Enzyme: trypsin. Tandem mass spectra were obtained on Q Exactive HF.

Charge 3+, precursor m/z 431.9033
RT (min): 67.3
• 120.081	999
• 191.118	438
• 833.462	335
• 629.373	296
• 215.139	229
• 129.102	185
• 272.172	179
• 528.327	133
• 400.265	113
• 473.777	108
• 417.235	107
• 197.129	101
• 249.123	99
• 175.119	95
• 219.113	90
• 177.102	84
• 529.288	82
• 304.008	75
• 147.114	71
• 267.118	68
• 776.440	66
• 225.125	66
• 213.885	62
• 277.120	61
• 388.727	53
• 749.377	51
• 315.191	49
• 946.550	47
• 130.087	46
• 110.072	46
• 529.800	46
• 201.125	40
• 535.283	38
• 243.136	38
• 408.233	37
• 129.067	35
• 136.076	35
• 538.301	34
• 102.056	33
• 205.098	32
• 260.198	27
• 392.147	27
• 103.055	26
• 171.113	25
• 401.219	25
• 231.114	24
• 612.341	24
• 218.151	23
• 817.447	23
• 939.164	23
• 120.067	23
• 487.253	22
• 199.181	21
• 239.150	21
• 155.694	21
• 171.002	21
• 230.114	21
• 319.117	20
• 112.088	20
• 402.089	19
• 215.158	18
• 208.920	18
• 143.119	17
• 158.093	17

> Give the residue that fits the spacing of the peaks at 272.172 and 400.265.
The separation is 128.093, consistent with lysine (K) at residue mass 128.095.

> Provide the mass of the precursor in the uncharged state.
It comes to 1292.688 Da, via (m/z − 1.00728) × 3.

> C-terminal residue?
Arginine (R)

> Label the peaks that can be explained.
y1 175.119
y2 272.172
y3 400.265
y4 528.327
y5 629.373
y5^2+ 315.191
y6 776.440
y6^2+ 388.727
y7 833.462
y7^2+ 417.235
y8 946.550
y8^2+ 473.777
y9^2+ 538.301
b2 219.113
y1-NH3 158.093
y5-NH3 612.341
y7-H2O^2+ 408.233
y9-H2O^2+ 529.288
a2 191.118
internal-LG-CO 143.119
internal-LG 171.113
internal-GF-CO 177.102
internal-GF 205.098
internal-EL-CO 215.139
internal-EL-H2O 225.125
internal-TQ 230.114
internal-FT-H2O 231.114
internal-EL 243.136
internal-FT 249.123
internal-FE 277.120
E immonium 102.056
R-NH3 immonium 112.088
F immonium 120.081

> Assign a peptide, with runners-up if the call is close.
- AFELGFTQKPR, 99%

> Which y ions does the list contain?
y1, y2, y3, y4, y5, y6, y7, y8 and y9.

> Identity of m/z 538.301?
m/z 538.301 represents y9^2+, namely the last 9 residues (ELGFTQKPR), charge 2+.

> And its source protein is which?
N-(5'-phosphoribosyl)anthranilate isomerase (trpF, A0AAI8QGL8), residues 261 to 271.

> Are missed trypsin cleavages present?
The peptide contains none.